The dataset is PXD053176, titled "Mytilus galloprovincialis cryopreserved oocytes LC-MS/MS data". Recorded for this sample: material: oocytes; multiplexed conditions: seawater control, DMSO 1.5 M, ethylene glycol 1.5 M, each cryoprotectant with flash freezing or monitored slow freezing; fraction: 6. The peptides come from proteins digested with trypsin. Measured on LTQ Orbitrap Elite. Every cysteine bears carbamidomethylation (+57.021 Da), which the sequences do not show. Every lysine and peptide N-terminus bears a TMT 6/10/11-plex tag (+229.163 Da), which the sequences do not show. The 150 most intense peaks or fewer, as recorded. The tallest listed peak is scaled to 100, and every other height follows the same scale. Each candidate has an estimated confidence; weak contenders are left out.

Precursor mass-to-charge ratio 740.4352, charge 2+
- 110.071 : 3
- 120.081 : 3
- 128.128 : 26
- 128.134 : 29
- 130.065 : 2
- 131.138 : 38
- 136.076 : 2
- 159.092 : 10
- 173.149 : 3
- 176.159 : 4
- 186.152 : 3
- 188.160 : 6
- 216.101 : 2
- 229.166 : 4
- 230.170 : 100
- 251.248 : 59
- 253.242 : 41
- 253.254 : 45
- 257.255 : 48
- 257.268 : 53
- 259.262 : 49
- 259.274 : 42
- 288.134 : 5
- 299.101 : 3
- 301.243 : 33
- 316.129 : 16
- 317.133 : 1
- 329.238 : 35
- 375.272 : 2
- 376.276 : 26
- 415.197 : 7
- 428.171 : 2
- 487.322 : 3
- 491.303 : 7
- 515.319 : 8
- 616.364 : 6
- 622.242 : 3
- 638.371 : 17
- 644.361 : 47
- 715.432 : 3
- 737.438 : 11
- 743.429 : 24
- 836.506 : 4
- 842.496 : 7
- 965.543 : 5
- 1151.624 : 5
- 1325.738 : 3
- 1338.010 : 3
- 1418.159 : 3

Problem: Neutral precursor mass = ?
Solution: 1478.856 Da, which is the difference m/z − 1.00728 multiplied by 2.

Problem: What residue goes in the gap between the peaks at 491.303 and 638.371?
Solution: The gap amounts to 147.068; the matching residue is phenylalanine (F) at residue mass 147.068.

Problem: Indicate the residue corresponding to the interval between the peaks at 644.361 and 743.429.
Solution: The separation is 99.068, consistent with valine (V) at residue mass 99.068.

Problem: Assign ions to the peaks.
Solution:
y1	376.276
y2	491.303
y3	638.371
y4	737.438
y5	836.506
y6	965.543
y7	1151.624
b1	329.238
b2	515.319
b3	644.361
b4	743.429
b5	842.496
a1	301.243
a2	487.322
a3	616.364
a4	715.432
int(WEV)	415.197
imm F	120.081
imm W	159.092
whole tag	230.170
reporter	128.128
reporter	128.134
reporter	131.138

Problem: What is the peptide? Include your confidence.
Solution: VWEVVFDK (0.99)

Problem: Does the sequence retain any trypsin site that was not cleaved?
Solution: No.